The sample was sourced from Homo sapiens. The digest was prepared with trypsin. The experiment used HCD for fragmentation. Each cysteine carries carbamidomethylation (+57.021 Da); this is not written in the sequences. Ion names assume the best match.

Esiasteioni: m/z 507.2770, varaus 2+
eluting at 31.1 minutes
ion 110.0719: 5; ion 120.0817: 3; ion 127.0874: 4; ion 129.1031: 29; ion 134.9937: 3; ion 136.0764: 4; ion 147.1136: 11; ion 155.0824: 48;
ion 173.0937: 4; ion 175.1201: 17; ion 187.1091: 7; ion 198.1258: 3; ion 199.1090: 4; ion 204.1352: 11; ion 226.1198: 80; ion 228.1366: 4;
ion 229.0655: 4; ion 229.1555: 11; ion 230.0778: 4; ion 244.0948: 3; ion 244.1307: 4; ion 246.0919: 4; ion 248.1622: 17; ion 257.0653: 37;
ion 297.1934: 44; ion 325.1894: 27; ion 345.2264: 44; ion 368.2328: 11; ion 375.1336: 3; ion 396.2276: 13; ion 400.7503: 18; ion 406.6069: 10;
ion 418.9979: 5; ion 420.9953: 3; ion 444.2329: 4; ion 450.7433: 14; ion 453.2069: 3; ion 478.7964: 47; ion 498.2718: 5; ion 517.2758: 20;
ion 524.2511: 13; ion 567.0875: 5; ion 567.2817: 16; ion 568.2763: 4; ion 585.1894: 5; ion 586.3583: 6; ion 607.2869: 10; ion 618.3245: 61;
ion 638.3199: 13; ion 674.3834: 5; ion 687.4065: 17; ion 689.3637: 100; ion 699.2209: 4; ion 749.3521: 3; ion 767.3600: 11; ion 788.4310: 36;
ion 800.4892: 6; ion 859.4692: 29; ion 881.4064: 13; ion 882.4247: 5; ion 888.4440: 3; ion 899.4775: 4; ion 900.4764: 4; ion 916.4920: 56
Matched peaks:
m/z 127.0874: a2
m/z 155.0824: b2
m/z 173.0937: internal-AT
m/z 175.1201: y1
m/z 198.1258: a3
m/z 226.1198: b3
m/z 228.1366: internal-GAV
m/z 297.1934: a4
m/z 325.1894: b4
m/z 345.2264: y3
m/z 368.2328: a5
m/z 396.2276: b5
m/z 498.2718: parent-18^2
m/z 517.2758: y5
m/z 618.3245: y6
m/z 689.3637: y7
m/z 788.4310: y8
m/z 859.4692: y9
m/z 916.4920: y10
Best candidate: PGAVATGDIGR
Probability correct: 99%
Modified residues: none
Share of listed intensity explained: 59%
Backbone bonds with an ion: 8 of 10
Organism: Homo sapiens
Order not fixed by the main ion series: G7-D8, I9-G10